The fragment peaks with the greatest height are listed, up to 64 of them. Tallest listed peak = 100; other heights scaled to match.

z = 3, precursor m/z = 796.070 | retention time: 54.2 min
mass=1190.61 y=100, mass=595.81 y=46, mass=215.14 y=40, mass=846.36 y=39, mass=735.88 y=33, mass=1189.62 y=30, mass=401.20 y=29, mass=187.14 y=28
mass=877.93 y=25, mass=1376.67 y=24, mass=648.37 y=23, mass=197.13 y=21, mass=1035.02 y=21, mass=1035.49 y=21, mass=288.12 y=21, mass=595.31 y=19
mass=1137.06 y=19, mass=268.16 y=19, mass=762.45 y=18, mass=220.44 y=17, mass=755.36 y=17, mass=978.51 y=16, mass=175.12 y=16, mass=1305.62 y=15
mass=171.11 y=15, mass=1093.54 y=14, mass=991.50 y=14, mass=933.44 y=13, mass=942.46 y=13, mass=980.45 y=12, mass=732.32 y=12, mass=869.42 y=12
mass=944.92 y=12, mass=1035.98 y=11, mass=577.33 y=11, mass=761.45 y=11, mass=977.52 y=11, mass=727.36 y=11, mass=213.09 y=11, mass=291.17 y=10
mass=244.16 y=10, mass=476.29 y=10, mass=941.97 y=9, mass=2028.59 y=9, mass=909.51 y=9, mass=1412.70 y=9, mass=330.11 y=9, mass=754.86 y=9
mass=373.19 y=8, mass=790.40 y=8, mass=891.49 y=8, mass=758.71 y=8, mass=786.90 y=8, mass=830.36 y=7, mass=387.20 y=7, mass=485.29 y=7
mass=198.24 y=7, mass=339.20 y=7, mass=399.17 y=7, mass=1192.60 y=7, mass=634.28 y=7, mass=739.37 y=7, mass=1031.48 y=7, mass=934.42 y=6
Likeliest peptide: IGFSVQPDRLELGKPDNNDGSK (confidence 90%)
Modified residues: none; Calculated mass: 2385.1925 Da; Share of listed intensity explained: 20%; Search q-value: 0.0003; Protein match: E3 ubiquitin-protein ligase UBR5 (UBR5, O95071); Position in protein: 70-91; Neutral mass: 2385.188 Da; Residues the ladder does not order: P7-L12, G13-K14, P15-D16, N17-D19, G20-K22
Ion assignments:
171.11,b(2)
291.17,y(3)
387.20,b(4)-H2O
634.28,y(6)
739.37,y(20)+++
790.40,precursor-NH3+++
846.36,y(8)
869.42,y(16)-NH3++
877.93,y(16)++
941.97,y(17)++
942.46,y(17)++ isotope
991.50,y(18)++
1031.48,y(10)
1035.02,y(19)++
1137.06,y(21)++

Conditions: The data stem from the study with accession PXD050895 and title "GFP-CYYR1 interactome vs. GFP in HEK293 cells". The material is from Homo sapiens. Conditions of this sample: strain: HEK293; material: cell lysate; extract: GFP-Trap affinity pull-down. Digestion protease: trypsin. The mass spectrometer used was Q Exactive HF-X, with HCD as the fragmentation method.